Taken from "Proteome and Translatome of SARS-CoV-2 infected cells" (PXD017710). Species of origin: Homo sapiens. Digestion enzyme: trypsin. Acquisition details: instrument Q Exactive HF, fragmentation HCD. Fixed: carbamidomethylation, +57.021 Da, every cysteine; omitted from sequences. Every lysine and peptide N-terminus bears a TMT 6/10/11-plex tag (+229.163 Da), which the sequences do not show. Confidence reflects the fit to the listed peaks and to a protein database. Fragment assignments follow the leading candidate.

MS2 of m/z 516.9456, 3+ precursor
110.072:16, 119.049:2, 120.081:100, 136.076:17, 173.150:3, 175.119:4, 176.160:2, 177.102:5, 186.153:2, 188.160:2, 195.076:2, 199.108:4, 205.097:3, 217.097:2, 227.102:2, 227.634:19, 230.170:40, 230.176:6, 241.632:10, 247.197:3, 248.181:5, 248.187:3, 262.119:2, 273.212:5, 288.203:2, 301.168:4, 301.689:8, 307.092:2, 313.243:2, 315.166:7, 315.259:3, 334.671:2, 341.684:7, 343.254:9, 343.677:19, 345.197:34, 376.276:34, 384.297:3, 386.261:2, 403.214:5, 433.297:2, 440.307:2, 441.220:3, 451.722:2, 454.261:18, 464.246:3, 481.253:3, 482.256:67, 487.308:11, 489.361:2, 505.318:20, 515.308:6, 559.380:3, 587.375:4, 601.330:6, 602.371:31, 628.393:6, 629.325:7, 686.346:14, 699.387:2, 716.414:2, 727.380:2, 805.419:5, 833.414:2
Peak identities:
120.081 → F immonium
482.256 → b(2)
230.170 → whole tag
345.197 → b(1)
376.276 → y(1)
602.371 → y(3)
505.318 → y(2)
343.677 → b(4)++
454.261 → a(2)
110.072 → H immonium
686.346 → b(4)
487.308 → y(2)-H2O
241.632 → b(2)++
301.689 → y(3)++
315.166 → b(3)++
629.325 → b(3)
601.330 → a(3)
177.102 → internal-FG-CO
805.419 → a(5)
199.108 → internal-PE-CO
205.097 → internal-FG
464.246 → b(2)-H2O
716.414 → y(4)
227.102 → internal-PE
833.414 → b(5)
699.387 → y(4)-NH3
334.671 → b(4)-H2O++
262.119 → internal-FN
Suggested sequence: DHFGFNPEK - almost certain, 99%
Mods: only the fixed ones
Chemical formula: C66[13C]8H107N15[15N]2O19
Mass error: +0.7 ppm
Share of listed intensity explained: 77%
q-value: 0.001
Species: Homo sapiens
Measured neutral mass: 1547.815 Da
Order not fixed by the main ion series: none